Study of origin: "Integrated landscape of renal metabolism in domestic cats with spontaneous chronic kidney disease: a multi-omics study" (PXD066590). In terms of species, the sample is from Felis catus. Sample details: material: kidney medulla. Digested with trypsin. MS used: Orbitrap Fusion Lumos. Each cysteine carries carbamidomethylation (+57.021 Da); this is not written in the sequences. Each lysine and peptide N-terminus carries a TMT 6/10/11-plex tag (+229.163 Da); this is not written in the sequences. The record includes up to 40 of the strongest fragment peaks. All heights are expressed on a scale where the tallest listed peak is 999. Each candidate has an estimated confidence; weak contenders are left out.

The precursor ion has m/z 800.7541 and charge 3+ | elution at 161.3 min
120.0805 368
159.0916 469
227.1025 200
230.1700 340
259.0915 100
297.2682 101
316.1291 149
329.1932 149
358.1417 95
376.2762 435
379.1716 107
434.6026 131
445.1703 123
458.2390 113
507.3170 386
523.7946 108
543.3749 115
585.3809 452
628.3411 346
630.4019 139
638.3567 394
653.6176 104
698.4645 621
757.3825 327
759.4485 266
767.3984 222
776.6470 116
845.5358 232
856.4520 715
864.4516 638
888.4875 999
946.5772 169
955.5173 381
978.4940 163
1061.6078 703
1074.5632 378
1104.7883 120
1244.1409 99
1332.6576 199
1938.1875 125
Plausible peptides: {"VTLSEEWEELVVEGLEGPR": "high, 99%"}
Modifications: only the fixed ones
Elemental formula: C104[13C]4H171N24[15N]O36
Calculated mass: 2399.2423 Da
Share of listed intensity explained: 47%
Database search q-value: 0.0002
Source protein: Paralemmin 3 (PALM3, A0ABI8ASW0)
Protein positions: 364-382
Observed mass: 2399.240 Da
Order not fixed by the main ion series: V1-L3, G14-L15, G17-R19
Fragment ions: {"888.4875": "b6", "856.4520": "y8", "159.0916": "imm. W", "955.5173": "y9", "1074.5632": "b7", "628.3411": "y6", "230.1700": "whole tag", "757.3825": "y7", "759.4485": "b5", "1332.6576": "b9", "329.1932": "y3", "316.1291": "int EW", "630.4019": "b4", "445.1703": "int EEW", "543.3749": "b3", "458.2390": "y4", "259.0915": "int EE"}
Probably co-isolated: LLELFTDLSCNPEMMK/3 at m/z 800.42, with y1 376.2762, y2 507.3170, b3 585.3809, y3 638.3567, b4 698.4645, y4 767.3984, b5 845.5358, y5 864.4516, b6 946.5772, y6 978.4940, b7 1061.6078